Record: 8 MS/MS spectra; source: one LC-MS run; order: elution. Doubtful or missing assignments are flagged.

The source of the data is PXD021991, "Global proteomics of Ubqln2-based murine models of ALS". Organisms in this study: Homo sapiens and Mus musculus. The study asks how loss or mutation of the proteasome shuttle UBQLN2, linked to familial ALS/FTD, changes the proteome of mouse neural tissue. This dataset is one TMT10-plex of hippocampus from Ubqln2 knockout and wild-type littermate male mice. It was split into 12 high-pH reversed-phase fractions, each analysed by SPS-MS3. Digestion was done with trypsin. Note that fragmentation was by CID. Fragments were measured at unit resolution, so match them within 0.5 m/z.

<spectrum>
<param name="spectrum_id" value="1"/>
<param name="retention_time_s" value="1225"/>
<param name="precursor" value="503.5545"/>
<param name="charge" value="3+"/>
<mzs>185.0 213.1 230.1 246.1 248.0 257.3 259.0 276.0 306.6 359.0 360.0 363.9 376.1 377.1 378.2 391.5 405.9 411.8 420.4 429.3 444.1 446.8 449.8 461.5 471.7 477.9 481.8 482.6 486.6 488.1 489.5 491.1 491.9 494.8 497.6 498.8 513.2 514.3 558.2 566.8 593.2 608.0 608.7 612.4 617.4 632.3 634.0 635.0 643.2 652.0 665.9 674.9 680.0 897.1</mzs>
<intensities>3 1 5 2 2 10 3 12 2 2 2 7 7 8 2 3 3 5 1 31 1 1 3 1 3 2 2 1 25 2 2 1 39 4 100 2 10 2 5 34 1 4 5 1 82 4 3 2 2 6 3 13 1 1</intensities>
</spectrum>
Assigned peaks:
257.3 → y2(2+)
276.0 → b2
306.6 → y3(2+)
359.0 → b3-H2O
376.1 → y1
377.1 → b3
378.2 → b3 13C
429.3 → y5(2+)
486.6 → y6(2+)
497.6 → precursor-H2O(3+)
513.2 → y2
514.3 → y2 13C
566.8 → y7(2+)
617.4 → y8(2+)
652.0 → b5
674.9 → y9(2+)
897.1 → b7
Leading candidate: C(cam)DTC(cam)DMNVHK(tmt) [very high, 99%]
Calculated mass: 1507.6421 Da
Mass error: -0.3 ppm

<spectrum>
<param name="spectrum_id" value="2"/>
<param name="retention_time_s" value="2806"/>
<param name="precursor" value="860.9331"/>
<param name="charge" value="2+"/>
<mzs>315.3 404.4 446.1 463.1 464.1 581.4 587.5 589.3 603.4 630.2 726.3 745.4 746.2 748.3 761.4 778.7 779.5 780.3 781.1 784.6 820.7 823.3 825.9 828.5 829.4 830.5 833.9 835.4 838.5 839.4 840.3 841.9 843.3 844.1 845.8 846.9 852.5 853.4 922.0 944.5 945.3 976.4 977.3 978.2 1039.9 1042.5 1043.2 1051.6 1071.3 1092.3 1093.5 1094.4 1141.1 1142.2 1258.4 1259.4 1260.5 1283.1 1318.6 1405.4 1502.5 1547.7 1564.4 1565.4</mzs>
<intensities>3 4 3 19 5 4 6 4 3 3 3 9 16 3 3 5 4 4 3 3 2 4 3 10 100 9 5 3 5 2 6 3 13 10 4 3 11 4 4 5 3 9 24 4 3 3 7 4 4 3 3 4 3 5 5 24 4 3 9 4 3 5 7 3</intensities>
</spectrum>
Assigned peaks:
446.1 → y4-NH3
463.1 → y4
464.1 → y4 13C
630.2 → b4
745.4 → b5
976.4 → y9
1042.5 → b8
1258.4 → b10
Leading candidate: (tmt)-SSPEDVVVTN(deam)SSNR [low, 55%]

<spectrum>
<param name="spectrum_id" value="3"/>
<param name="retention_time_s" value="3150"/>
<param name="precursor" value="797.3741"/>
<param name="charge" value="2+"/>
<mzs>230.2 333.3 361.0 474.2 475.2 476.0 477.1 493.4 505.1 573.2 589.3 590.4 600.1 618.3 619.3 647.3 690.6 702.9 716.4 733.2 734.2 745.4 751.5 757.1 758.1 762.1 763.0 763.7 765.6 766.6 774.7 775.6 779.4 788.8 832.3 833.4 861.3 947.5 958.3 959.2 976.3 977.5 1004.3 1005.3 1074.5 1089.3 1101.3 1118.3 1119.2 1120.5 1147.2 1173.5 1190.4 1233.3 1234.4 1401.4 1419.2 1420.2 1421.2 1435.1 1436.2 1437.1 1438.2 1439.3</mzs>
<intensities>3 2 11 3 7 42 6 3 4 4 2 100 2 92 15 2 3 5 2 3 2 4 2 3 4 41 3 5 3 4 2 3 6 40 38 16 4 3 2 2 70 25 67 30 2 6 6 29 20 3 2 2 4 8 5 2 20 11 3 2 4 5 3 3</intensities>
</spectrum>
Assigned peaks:
361.0 → b1
474.2 → y8(2+)
475.2 → b2
505.1 → y4
573.2 → b3-NH3
590.4 → b3
600.1 → y5-H2O
618.3 → y5
619.3 → y5 13C
647.3 → b4
733.2 → y6
762.1 → b5
763.0 → b5 13C
832.3 → y7
833.4 → y7 13C
861.3 → b6
947.5 → y8
958.3 → b7-H2O
976.3 → b7
1004.3 → y9
1005.3 → y9 13C
1089.3 → b8
1101.3 → y10-H2O
1173.5 → b9-NH3
1190.4 → b9
1233.3 → y11
1234.4 → y11 13C
1401.4 → b11-H2O
1419.2 → b11
1420.2 → b11 13C
Leading candidate: (tmt)-MNN(deam)GDVDLTNDR [high, 95%]
Calculated mass: 1592.7303 Da
Mass error: +2.1 ppm

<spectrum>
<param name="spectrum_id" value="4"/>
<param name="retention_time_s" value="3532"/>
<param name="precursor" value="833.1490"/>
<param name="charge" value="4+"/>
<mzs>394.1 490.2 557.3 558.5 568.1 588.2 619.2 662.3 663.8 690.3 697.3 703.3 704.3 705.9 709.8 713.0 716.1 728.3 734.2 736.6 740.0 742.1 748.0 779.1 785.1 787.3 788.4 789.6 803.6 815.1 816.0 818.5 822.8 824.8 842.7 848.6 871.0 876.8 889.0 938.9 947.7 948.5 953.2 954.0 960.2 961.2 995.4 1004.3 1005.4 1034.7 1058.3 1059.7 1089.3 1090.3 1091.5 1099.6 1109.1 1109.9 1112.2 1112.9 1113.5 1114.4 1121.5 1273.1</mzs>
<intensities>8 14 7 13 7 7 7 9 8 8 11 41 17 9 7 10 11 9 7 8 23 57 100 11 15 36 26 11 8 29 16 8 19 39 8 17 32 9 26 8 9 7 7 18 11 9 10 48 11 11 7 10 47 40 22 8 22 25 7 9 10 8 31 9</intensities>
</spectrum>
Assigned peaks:
490.2 → y2
557.3 → y8(2+)
588.2 → b3
619.2 → y3
662.3 → b9(2+)
690.3 → y4
703.3 → b4
704.3 → b4 13C
713.0 → b10(2+)
748.0 → y17(3+)
787.3 → y5
889.0 → y13(2+)
953.2 → y14(2+)
960.2 → b6
1004.3 → y15(2+)
1089.3 → b7
1090.3 → b7 13C
1109.1 → b16(2+)
1112.2 → y17-H2O(2+)
1113.5 → y8
1114.4 → y8 13C
1121.5 → y17(2+)
Leading candidate: (tmt)-MQVDQEEPHTEEQQQQPQTPAENK(tmt) with a sodium ion in place of a proton (+21.982 Da); the site is not settled [high, 90%]

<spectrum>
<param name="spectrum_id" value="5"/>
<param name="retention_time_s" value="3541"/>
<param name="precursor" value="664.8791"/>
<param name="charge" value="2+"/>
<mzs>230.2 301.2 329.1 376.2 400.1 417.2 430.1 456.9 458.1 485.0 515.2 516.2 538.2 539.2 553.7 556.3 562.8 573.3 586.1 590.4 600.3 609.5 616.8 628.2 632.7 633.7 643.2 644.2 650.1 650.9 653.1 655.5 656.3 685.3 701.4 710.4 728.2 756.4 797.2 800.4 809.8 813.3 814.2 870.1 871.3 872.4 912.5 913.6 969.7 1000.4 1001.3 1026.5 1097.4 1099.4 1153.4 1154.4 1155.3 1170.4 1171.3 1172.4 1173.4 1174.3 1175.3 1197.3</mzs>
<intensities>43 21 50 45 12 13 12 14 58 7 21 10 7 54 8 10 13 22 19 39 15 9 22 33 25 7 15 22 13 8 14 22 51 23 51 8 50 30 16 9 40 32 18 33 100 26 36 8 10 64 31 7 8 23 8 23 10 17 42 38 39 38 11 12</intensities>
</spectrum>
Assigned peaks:
301.2 → a1
329.1 → b1
400.1 → y5-NH3
417.2 → y5
430.1 → a2
458.1 → b2
515.2 → b3
573.3 → y7
600.3 → a4
628.2 → b4
644.2 → y8
685.3 → b5
701.4 → y9
756.4 → b6
813.3 → b7
814.2 → b7 13C
871.3 → y11
872.4 → y11 13C
912.5 → b8
913.6 → b8 13C
1000.4 → y12
1001.3 → y12 13C
1026.5 → b10
1097.4 → b11
1154.4 → b12
1155.3 → b12 13C
Leading candidate: (tmt)-VEGLGAGVGGAGR [very high, 99%]
Calculated mass: 1327.7411 Da
Mass error: +1.9 ppm

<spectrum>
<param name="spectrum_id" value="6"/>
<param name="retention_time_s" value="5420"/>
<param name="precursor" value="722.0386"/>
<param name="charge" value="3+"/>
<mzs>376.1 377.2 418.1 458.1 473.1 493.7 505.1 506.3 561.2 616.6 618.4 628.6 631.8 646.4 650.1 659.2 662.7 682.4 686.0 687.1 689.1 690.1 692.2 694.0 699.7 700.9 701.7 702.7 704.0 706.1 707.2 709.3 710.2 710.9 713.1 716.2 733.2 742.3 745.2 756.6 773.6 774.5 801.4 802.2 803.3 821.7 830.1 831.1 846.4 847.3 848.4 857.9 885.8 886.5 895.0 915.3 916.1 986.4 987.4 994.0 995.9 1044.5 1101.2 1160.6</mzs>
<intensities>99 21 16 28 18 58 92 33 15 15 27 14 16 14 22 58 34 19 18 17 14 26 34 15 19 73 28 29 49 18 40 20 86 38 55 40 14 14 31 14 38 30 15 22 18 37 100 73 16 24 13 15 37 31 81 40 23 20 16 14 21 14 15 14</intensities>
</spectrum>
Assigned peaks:
376.1 → y1
377.2 → y1 13C
418.1 → b2
493.7 → b8(2+)
505.1 → y2
506.3 → y2 13C
618.4 → y3
659.2 → b11(2+)
707.2 → b12-H2O(2+)
710.2 → y11(2+)
733.2 → y4
745.2 → b5
773.6 → b13(2+)
802.2 → b6
830.1 → b14(2+)
847.3 → y5
848.4 → y5 13C
885.8 → b15-H2O(2+)
895.0 → b15(2+)
915.3 → b7
916.1 → b7 13C
986.4 → b8
987.4 → b8 13C
1101.2 → b9
Leading candidate: (tmt)-TSPTEGLADN(deam)TNDLEK(tmt) [low, 60%]; (tmt)-TSPTEGLADNTN(deam)DLEK(tmt) [very low, 35%]

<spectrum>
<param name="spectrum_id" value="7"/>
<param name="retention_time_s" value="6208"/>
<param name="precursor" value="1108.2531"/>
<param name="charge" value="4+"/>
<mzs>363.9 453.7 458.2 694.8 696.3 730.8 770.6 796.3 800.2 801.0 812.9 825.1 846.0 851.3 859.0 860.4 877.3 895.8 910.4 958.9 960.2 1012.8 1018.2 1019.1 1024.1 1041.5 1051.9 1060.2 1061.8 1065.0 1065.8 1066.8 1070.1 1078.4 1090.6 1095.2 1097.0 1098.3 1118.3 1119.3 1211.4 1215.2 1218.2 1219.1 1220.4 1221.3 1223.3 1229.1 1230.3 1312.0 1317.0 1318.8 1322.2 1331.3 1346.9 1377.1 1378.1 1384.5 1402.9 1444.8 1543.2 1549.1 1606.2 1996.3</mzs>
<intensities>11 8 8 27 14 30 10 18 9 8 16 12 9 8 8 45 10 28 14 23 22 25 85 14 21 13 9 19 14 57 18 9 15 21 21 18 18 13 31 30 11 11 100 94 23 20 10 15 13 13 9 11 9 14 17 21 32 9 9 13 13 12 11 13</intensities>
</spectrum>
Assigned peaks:
730.8 → b12(2+)
796.3 → b13(2+)
860.4 → b15(2+)
895.8 → b16(2+)
960.2 → b17(2+)
1024.1 → b19(2+)
1118.3 → y9
1218.2 → b22(2+)
1331.3 → b24(2+)
1377.1 → y12
1606.2 → b29(2+)
Leading candidate: (tmt)-NPHVQQAAQN(deam)AAMGAAQGAM(ox)NQPQTQYSATPNYTYSNEM [very low, 30%]; (tmt)-N(deam)PHVQQAAQNAAMGAAQGAM(ox)NQPQTQYSATPNYTYSNEM [very low, 20%]; (tmt)-NPHVQQAAQNAAMGAAQGAM(ox)NQPQTQYSATPNYTYSNEM picked at isotope +1 [very low, 20%]; (tmt)-NPHVQQAAQ(deam)NAAMGAAQGAM(ox)NQPQTQYSATPNYTYSNEM [very low, 5%]

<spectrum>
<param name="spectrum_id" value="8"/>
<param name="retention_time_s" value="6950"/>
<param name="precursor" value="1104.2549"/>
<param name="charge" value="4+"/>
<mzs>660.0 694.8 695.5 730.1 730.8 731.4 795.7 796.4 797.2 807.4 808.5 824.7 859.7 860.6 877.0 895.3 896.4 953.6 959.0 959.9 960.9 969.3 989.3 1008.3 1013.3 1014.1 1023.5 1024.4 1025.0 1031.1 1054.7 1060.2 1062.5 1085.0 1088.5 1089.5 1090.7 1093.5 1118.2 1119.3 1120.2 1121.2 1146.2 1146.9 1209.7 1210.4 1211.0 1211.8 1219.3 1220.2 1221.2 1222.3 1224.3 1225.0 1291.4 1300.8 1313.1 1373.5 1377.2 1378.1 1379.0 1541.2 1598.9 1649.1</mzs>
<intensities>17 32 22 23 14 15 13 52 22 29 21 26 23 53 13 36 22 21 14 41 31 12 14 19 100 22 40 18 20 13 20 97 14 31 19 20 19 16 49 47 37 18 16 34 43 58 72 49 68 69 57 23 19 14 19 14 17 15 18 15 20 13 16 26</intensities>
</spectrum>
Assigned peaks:
694.8 → b11(2+)
824.7 → b14(2+)
895.3 → b16(2+)
959.9 → b17(2+)
1023.5 → b19(2+)
1089.5 → b20(2+)
1118.2 → y9
1146.2 → b21(2+)
1210.4 → b22(2+)
1219.3 → y10
1373.5 → b25(2+)
Leading candidate: (tmt)-NPHVQQAAQNAAMGAAQGAMNQPQTQYSATPNYTYSNEM picked at isotope +1 [moderate, 75%]